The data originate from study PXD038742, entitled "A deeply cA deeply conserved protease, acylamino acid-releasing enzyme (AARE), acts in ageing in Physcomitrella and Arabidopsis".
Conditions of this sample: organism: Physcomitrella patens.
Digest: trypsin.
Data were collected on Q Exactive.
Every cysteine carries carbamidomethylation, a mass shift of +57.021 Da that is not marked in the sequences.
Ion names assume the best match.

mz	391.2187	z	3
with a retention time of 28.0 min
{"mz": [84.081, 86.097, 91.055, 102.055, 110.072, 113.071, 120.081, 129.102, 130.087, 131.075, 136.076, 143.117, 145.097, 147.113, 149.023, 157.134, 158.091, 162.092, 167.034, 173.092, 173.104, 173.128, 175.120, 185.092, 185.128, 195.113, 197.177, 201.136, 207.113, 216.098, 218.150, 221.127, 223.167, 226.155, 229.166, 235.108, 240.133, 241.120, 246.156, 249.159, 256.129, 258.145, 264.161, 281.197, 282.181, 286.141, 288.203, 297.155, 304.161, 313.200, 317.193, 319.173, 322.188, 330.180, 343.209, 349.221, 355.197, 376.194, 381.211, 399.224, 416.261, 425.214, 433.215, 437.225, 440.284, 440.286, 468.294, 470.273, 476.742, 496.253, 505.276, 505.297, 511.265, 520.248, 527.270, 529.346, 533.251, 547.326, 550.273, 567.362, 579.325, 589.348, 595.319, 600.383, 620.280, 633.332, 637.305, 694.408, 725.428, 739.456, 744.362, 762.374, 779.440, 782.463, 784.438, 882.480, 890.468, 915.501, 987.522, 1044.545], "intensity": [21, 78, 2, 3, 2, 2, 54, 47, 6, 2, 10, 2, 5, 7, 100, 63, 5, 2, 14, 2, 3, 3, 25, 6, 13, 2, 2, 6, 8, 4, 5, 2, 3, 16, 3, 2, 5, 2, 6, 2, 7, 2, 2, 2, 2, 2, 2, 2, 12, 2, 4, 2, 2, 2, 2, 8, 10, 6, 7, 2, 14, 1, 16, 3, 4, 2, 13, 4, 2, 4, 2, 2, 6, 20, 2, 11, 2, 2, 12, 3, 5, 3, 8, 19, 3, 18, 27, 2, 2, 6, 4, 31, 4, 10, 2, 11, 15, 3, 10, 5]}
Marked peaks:
ion	m/z
immonium K-NH3	84.081
immonium L/I	86.097
immonium E	102.055
a2	157.134
y1-NH3	158.091
y1	175.120
b2	185.128
internal LSG-H2O	240.133
internal LSG	258.145
b3	282.181
y3	319.173
internal PKE	355.197
y4	376.194
y5	433.215
y9-NH3++	437.225
y6	520.248
y7	633.332
y8-H2O	744.362
y8	762.374
y9	890.468
y10	987.522
Rank 1: AIPKELSGGSGR (prob. 0.99)
Chemical formula: C49H86N16O17
Precursor mass error: -1.2 ppm
Backbone bonds with an ion: 9 of 11
Measured neutral mass: 1170.634 Da
Stretches of unproven order: A1-I2, S10-G11